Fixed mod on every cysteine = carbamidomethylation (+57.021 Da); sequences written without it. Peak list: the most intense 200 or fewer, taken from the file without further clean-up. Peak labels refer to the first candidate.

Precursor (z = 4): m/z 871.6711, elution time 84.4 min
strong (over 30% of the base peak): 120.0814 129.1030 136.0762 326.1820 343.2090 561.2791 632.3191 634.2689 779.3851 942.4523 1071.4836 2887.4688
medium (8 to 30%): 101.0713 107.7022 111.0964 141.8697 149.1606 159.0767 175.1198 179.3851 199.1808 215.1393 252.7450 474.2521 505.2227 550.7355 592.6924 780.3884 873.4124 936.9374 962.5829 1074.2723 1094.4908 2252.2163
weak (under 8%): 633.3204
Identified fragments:
  175.1198 y1 +R
  343.2090 y3 +PA
  474.2521 y4 +M
  561.2791 y5 +S
  632.3191 y6 +A
  779.3851 y7 +F
  942.4523 y8 +Y
  1071.4836 y9 +E
  505.2227 b4
  634.2689 b5 +E
  936.9374 b16(2+)
  326.1820 y3-17
  159.0767 internal-AS
  101.0713 immonium Q
  120.0814 immonium F
  136.0762 immonium Y
  633.3204 y6 iso1
  780.3884 y7 iso1
Call: MMNKEPVGEEEKDLLEDAQILEYFASMPAR - high, 90%
Modifications: none; Formula: C151H239N37O51S3; Mass error: +4.2 ppm; Bonds covered: 11 of 29; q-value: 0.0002; From protein: SUF system FeS assembly protein, NifU family (FUT82_16930, A0A0B7GW79); Position in protein: 95-124; Neutral mass: 3482.655 Da

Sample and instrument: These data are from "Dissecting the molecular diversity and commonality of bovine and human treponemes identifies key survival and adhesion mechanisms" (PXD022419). Sample conditions: material: cell pellet. Digestion protease: trypsin. These spectra were measured on Q Exactive.